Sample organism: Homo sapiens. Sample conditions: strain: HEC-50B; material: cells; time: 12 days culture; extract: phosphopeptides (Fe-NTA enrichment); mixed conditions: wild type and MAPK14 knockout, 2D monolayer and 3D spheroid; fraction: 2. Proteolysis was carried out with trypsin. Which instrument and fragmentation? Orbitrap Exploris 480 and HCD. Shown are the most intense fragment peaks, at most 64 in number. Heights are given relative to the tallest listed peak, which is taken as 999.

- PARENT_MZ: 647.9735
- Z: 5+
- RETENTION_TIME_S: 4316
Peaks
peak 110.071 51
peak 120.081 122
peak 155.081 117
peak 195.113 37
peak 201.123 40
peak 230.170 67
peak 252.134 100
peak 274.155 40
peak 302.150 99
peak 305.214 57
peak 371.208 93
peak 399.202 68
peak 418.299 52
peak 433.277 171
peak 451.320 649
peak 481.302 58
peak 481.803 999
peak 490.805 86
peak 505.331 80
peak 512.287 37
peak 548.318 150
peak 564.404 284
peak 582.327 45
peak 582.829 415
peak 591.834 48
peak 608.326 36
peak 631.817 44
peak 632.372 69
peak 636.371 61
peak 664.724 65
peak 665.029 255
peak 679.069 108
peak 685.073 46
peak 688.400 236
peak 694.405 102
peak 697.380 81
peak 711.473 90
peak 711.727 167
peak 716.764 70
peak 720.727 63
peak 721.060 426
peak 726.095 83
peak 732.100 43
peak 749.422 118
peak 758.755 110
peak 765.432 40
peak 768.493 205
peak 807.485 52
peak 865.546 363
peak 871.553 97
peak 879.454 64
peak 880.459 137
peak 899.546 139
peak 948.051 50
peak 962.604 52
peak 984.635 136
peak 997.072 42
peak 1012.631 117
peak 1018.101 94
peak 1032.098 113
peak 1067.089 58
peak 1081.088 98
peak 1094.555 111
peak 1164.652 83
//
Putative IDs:
1. (tmtpro)-K(tmtpro)QDDS(ph)PPRPIIGPALPPGFIK(tmtpro) (prob. 0.99)
Mods: a TMTpro tag on the N-terminus, a TMTpro tag on K1, phosphorylation on S5 and a TMTpro tag on K21; Formula: C128[13C]21H243N30[15N]6O40P; Calculated monoisotopic mass: 3234.8352 Da; Error: -1.2 ppm; Backbone bonds with an ion: 13 of 20; Protein's organism: Homo sapiens; Measured neutral mass: 3234.831 Da; Residues the ladder does not order: K1-D3, P6-I10, I11-G12
Ions assigned: 120.08 immonium F | 155.08 internal GP | 195.11 internal PP | 252.13 internal PPG | 302.15 internal PGF | 305.21 whole tag | 399.20 internal PPGF | 433.28 y5++ | 451.32 y1+ | 481.80 y6++ | 490.81 b3++ | 512.29 internal PPGFI | 548.32 b4++ | 564.40 y2+ | 582.83 b5-H3PO4++ | 608.33 b10+++ | 631.82 b5++ | 665.03 b12+++ | 697.38 b13+++ | 711.47 y3+ | 721.06 b14+++ | 758.76 b15+++ | 768.49 y4+ | 865.55 y5+ | 948.05 b12-H3PO4++ | 962.60 y6+ | 1032.10 b14-H3PO4++ | 1081.09 b14++ | 1164.65 b5-H3PO4+